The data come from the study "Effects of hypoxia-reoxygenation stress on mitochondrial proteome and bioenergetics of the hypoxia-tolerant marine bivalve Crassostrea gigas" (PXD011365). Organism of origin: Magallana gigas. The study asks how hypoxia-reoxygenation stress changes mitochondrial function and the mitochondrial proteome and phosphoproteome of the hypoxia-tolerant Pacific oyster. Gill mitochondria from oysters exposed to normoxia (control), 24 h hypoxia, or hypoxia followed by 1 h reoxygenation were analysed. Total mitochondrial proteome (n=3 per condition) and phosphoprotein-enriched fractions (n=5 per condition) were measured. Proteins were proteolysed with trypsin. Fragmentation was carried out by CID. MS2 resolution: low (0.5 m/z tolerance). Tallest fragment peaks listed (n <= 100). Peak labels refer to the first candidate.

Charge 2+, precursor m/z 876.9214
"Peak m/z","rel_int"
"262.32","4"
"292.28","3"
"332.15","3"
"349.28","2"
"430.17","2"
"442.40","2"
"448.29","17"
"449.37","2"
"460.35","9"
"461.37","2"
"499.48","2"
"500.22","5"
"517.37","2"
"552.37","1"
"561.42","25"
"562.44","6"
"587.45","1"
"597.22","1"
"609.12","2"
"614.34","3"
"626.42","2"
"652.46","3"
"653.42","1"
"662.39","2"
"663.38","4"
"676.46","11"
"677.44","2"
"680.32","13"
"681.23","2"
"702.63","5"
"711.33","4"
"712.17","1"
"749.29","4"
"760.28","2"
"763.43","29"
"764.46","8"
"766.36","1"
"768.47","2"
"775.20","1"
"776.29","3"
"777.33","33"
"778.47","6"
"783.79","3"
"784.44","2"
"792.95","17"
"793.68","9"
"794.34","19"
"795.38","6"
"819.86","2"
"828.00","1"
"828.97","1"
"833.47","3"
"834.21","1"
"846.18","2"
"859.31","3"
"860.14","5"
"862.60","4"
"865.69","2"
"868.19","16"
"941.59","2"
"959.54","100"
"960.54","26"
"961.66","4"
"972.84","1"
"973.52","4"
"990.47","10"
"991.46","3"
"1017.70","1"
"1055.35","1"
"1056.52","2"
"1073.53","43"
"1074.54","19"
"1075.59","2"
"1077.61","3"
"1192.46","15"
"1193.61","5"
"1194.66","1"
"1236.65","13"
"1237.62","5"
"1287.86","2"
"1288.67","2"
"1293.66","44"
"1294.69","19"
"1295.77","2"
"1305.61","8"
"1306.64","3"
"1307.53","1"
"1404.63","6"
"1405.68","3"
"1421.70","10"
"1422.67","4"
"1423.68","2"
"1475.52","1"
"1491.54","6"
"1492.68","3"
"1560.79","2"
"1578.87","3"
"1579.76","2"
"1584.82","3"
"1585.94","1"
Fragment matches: y2 +SR at 262.32; y3 +W at 448.29; y4 +I at 561.42; y5 +D at 676.46; y6 +S at 763.43; y7 +V at 862.60; y8 +P at 959.54; y9 +N at 1073.53; y10 +Y at 1236.65; y11 +G at 1293.66; y12 +Q at 1421.70; y12²⁺ at 711.33; y13 +Y at 1584.82; y13²⁺ at 792.95; b3 +PAY at 332.15; b4 +Q at 460.35; b6 +GY at 680.32; b7 +N at 794.34; b9 +PV at 990.47; b10 +S at 1077.61; b11 +D at 1192.46; b12 +I at 1305.61; b14 +WS at 1578.87; y12-NH3 at 1404.63; b5-NH3 at 500.22; b6-NH3 at 663.38; b7-H2O at 776.29; b7-NH3 at 777.33; b9-NH3 at 973.52; a6 at 652.46; prec-H2O²⁺ at 868.19; y3 M+1 at 449.37; b4 M+1 at 461.37; y4 M+1 at 562.44; y5 M+1 at 677.44; b6 M+1 at 681.23; y6 M+1 at 764.46; b7-NH3 M+1 at 778.47; b7 M+1 at 795.38; y8 M+1 at 960.54; b9 M+1 at 991.46; y9 M+1 at 1074.54; b11 M+1 at 1193.61; y10 M+1 at 1237.62; y11 M+1 at 1294.69; b12 M+1 at 1306.64; y12-NH3 M+1 at 1405.68; y12 M+1 at 1422.67; b14 M+1 at 1579.76; y13 M+1 at 1585.94
Match: PAYQGYNPVSDIWSR
Match confidence: confident, 99%
Modified residues: none; Theoretical neutral mass: 1751.8267 Da; Error: +0.9 ppm; Share of listed intensity explained: 84%; Bond coverage: 13 of 14